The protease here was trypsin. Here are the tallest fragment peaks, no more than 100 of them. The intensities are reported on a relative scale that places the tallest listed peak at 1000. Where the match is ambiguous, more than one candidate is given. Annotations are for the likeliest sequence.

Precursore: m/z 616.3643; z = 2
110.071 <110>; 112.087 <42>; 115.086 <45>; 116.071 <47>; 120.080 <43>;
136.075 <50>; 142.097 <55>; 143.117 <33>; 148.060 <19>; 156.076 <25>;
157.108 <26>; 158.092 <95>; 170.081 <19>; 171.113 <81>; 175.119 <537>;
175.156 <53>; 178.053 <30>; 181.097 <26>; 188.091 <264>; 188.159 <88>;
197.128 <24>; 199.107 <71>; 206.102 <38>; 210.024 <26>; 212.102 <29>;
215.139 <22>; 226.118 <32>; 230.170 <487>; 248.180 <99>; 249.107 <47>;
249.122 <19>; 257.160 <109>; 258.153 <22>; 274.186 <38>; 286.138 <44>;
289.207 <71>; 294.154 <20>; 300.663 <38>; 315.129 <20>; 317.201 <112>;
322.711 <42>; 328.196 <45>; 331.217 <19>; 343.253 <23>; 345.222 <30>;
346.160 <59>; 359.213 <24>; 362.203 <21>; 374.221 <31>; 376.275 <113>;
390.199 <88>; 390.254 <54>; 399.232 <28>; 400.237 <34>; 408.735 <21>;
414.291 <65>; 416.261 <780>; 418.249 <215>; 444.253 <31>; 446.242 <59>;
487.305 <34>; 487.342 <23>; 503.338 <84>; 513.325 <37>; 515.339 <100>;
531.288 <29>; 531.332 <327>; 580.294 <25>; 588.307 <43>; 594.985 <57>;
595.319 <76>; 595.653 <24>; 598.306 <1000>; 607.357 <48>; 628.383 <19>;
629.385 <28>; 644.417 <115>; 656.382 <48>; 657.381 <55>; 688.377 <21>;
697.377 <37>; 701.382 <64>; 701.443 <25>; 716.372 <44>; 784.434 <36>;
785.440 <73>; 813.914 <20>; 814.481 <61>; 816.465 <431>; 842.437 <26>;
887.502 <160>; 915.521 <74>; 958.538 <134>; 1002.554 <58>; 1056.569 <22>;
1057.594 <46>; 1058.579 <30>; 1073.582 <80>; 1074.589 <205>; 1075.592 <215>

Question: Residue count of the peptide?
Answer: Length: 10 residues.

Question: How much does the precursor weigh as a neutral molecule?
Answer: From (m/z − 1.00728) × 2 we get 1230.714 Da.

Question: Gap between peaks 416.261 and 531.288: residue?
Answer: The difference is 115.027, which corresponds to aspartate (D), residue mass 115.027.

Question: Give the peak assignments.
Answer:
* 175.119 = y1 +R
* 274.186 = y2 +V
* 345.222 = y3 +A
* 416.261 = y4 +A
* 531.288 = y5 +D
* 588.307 = y6 +G
* 814.481 = y8 +II
* 915.521 = y9 +T
* 317.201 = b1 +[TMT6plex]-S
* 418.249 = b2 +T
* 531.332 = b3 +I
* 644.417 = b4 +I
* 701.443 = b5 +G
* 816.465 = b6 +D
* 887.502 = b7 +A
* 958.538 = b8 +A
* 157.108 = y1-H2O
* 158.092 = y1-NH3
* 257.160 = y2-NH3
* 328.196 = y3-NH3
* 399.232 = y4-NH3
* 400.237 = b2-H2O
* 513.325 = b3-H2O
* 289.207 = a1
* 390.254 = a2
* 503.338 = a3
* 607.357 = precursor-H2O++
* 143.117 = int(IG-CO)
* 171.113 = int(IG)
* 197.128 = int(TI-H2O)
* 215.139 = int(TI)
* 286.138 = int(IGD)
* 315.129 = int(GDAA)
* 112.087 = imm. R-NH3
* 230.170 = tag ion

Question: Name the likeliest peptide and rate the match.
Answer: [TMT6plex]-STIIGDAAVR
Conf.: 0.99

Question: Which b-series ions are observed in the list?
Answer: b1, b2, b3, b4, b5, b6, b7 and b8.

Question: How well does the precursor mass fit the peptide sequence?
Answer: Error in ppm: +0.5 (calculated m/z 616.3640).

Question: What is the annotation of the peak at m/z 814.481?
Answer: m/z 814.481 is due to y8, that is, the last 8 residues (IIGDAAVR), charge 1+.